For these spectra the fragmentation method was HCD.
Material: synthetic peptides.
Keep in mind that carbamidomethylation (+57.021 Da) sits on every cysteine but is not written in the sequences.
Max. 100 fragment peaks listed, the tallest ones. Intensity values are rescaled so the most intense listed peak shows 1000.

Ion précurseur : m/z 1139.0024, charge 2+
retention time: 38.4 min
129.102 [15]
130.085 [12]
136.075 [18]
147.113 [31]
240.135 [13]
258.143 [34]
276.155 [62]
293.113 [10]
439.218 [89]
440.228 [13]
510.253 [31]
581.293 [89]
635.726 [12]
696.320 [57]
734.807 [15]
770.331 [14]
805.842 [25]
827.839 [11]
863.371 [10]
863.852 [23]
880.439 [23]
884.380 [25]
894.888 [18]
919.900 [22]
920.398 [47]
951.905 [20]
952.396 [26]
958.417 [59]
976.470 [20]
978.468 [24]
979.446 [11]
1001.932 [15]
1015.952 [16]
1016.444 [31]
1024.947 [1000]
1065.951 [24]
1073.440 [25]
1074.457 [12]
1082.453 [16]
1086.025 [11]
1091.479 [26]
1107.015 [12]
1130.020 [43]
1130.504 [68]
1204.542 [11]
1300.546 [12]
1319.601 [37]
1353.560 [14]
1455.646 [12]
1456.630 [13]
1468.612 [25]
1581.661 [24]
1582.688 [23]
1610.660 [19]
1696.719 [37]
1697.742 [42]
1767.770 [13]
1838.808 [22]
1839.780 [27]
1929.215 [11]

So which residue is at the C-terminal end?
The residue is lysine (K).

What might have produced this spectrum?
1. IDPYGFERPEDFDDAAYEK | firm

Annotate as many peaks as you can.
147.113: y1
276.155: y2
439.218: y3
510.253: y4
581.293: y5
696.320: y6
958.417: y8
1073.440: y9
1455.646: y12
894.888: y15^2
1024.947: y17^2
1082.453: y18^2
978.468: b8
1319.601: b11
1696.719: b14
1767.770: b15
884.380: b15^2
1838.808: b16
919.900: b16^2
1065.951: b18^2
129.102: y1-H2O
130.085: y1-NH3
258.143: y2-H2O
1015.952: y17-H2O^2
1016.444: y17-NH3^2
1130.504: prec-NH3^2
293.113: internal YE
136.075: imm. Y
920.398: b16^2+i

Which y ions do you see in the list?
y1, y2, y3, y4, y5, y6, y8, y9, y12, y15, y17 and y18.

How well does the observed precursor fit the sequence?
By calculation the m/z is 1139.0028, which means an error of -0.3 ppm.